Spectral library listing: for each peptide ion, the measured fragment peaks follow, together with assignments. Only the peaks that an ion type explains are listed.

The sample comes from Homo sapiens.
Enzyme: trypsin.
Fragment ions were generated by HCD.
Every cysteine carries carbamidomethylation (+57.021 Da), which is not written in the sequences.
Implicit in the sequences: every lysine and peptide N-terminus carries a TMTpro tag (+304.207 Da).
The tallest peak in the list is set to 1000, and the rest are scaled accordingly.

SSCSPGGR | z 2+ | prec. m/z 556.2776
	158.092 366 <y1-NH3+>
	175.119 1000 <y1+>
	212.103 214 <internal-PGG>
	272.135 325 <y3-NH3+>
	369.188 968 <y4-NH3+>
	386.214 626 <y4+>
	392.246 135 <b1+>
	456.217 145 <y5-NH3+>
	473.245 129 <y5+>
	547.269 277 <prec-H2O++>
	639.308 331 <b3+>
	698.343 217 <a4+>
	720.305 268 <y7+>
	726.338 627 <b4+>
How sure: firm, 98%

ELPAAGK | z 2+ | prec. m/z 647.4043
	169.097 41 <internal-PA>
	297.155 51 <internal-PAAG>
	305.214 169 <whole tag>
	406.261 170 <a1+>
	434.256 869 <b1+>
	451.319 239 <y1+>
	519.345 149 <a2+>
	547.339 590 <b2+>
	562.351 40 <y3-NH3+>
	579.377 156 <y3+>
	638.398 42 <prec-H2O++>
	650.414 97 <y4+>
	687.435 31 <a4+>
	715.429 127 <b4+>
	747.466 1000 <y5+>
	843.486 110 <b6+>
	860.550 253 <y6+>
How sure: firm, 99%